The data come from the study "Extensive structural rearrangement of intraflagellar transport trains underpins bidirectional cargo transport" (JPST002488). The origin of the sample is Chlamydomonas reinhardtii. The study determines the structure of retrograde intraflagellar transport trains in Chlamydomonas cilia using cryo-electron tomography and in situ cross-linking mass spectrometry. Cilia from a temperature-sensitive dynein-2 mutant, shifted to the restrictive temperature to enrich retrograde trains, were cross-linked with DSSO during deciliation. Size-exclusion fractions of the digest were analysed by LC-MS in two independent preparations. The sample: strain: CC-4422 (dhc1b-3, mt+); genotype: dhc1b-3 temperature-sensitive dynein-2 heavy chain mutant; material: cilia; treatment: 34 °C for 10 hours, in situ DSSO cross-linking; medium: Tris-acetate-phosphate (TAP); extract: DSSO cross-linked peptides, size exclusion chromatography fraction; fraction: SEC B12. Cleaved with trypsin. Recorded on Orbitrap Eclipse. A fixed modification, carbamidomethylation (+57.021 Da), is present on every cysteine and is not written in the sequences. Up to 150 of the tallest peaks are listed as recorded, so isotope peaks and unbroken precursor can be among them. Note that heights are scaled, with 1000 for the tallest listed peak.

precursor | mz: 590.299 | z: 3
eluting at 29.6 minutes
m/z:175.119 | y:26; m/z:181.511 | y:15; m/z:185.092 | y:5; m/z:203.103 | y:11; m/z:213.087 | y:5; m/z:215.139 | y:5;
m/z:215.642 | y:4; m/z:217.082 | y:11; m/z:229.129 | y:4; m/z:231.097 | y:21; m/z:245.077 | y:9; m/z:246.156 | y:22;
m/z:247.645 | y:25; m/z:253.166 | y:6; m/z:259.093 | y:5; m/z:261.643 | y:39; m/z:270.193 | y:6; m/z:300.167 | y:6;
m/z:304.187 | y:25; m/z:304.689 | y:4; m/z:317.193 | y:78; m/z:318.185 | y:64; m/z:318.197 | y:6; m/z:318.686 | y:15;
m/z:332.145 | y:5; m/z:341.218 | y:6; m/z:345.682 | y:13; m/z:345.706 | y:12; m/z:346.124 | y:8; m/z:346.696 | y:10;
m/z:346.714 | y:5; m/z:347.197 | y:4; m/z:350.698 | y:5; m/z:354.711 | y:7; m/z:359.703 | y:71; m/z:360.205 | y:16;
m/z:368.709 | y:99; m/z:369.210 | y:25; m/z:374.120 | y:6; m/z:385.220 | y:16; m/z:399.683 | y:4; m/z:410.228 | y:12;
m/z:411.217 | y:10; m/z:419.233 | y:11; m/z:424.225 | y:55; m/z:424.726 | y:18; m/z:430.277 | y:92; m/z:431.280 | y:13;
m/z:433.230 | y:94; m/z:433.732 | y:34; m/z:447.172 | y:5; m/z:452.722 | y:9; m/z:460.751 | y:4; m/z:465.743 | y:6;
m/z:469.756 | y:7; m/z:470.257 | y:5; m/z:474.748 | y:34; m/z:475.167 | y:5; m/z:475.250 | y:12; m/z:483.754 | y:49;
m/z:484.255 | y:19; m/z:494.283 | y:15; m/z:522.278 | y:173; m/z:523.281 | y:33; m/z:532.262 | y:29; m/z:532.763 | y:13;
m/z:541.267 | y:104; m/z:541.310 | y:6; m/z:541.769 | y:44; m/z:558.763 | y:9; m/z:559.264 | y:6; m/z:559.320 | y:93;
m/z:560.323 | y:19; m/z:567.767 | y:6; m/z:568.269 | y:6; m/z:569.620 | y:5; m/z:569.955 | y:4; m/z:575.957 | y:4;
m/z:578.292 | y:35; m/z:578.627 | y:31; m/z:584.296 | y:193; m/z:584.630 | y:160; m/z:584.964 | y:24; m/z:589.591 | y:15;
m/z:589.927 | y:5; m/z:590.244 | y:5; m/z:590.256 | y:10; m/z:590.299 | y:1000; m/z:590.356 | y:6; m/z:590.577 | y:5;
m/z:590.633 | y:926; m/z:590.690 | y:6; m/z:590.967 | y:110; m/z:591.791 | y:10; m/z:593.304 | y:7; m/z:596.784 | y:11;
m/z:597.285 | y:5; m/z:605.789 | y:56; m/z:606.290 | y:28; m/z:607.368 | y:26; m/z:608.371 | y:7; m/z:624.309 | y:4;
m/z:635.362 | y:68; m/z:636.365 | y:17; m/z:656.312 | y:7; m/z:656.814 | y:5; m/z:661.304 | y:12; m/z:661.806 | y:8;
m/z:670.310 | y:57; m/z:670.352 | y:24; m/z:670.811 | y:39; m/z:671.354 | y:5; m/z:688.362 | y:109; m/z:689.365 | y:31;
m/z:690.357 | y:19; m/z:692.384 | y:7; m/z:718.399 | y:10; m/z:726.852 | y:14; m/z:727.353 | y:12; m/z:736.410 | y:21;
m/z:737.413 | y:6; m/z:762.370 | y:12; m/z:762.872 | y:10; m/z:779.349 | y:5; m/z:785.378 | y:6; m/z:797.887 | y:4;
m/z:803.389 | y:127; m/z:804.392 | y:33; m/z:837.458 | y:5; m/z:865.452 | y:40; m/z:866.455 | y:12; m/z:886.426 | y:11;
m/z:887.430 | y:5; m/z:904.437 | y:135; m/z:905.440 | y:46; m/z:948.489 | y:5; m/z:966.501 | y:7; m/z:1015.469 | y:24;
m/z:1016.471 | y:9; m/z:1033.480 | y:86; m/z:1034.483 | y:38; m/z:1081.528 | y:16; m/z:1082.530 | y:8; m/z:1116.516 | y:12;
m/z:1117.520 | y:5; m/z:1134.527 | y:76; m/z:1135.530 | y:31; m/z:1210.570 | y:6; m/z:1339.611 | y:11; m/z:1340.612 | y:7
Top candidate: LRDHLTETDEEIAAR
Estimated confidence: 0.99
Other candidates: none in contention
Modifications: none; Explained intensity: 93%; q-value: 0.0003; Protein: adenylate kinase (CHLRE_12g519950v5, A0A2K3D425); Neutral mass: 1767.875 Da; Order not shown by the fragments: L1-R2
Fragment assignments: 590.299 precursor^3 | 590.633 precursor^3 13C | 584.296 precursor-H2O^3 | 522.278 b4 | 584.630 precursor-H2O^3 13C | 904.437 y8 | 803.389 y7 | 590.967 precursor^3 13C2 | 688.362 y6 | 541.267 b9^2 | 368.709 b6^2 | 433.230 b7^2 | 559.320 y5 | 430.277 y4 | 1033.480 y9 | 317.193 y3 | 1134.527 y10 | 359.703 b6-H2O^2 | 635.362 b5 | 318.185 b5^2 | 670.310 b11^2 | 605.789 b10^2 | 424.225 b7-H2O^2 | 483.754 b8^2 | 905.440 y8 13C | 541.769 b9^2 13C | 865.452 b7 | 261.643 b4^2 | 670.811 b11^2 13C | 1034.483 y9 13C | 474.748 b8-H2O^2 | 433.732 b7^2 13C | 804.392 y7 13C | 523.281 b4 13C | 1135.530 y10 13C | 689.365 y6 13C | 532.262 b9-H2O^2 | 606.290 b10^2 13C | 607.368 a5 | 175.119 y1 | 369.210 b6^2 13C | 584.964 precursor-H2O^3 13C2 | 1015.469 y9-H2O | 670.352 y6-H2O | 246.156 y2 | 231.097 internal-TE | 736.410 b6 | 484.255 b8^2 13C | 560.323 y5 13C | 424.726 b7-H2O^2 13C | 636.365 b5 13C | 385.220 b3 | 1081.528 b9 | 360.205 b6-H2O^2 13C | 494.283 a4 | 318.686 b5^2 13C | 726.852 b12^2 | 532.763 b9-H2O^2 13C | 431.280 y4 13C | 475.250 b8-H2O^2 13C | 762.370 b13^2 | 1116.516 y10-H2O | 661.304 b11-H2O^2 | 866.455 b7 13C | 727.353 b12^2 13C | 217.082 internal-TD | 203.103 internal-TE-CO | 596.784 b10-H2O^2 | 886.426 y8-H2O | 1339.611 b11 | 718.399 b6-H2O | 762.872 b13^2 13C | 558.763 y10-H2O^2 | 245.077 internal-DE | 452.722 y8^2 | 1016.471 y9-H2O 13C | 346.124 internal-ETD | 661.806 b11-H2O^2 13C | 1082.530 b9 13C | 966.501 b8 | 608.371 a5 13C | 1340.612 b11 13C | 253.166 b2-NH3 | 567.767 y10^2 | 318.197 y3 13C | 374.120 internal-DEE | 300.167 y3-NH3 | 559.264 y10-H2O^2 13C | 541.310 y5-H2O | 737.413 b6 13C | 1210.570 b10 | 270.193 b2 | 568.269 y10^2 13C | 785.378 y7-H2O | 475.167 internal-ETDE | 597.285 b10-H2O^2 13C | 837.458 a7 | 215.139 internal-LT | 948.489 b8-H2O | 213.087 internal-TE-H2O | 671.354 y6-H2O 13C | 259.093 internal-EE | 887.430 y8-H2O 13C | 332.145 internal-TET | 1117.520 y10-H2O 13C | 447.172 internal-TETD | 797.887 b14^2 | 229.129 y2-NH3 | 624.309 y11^2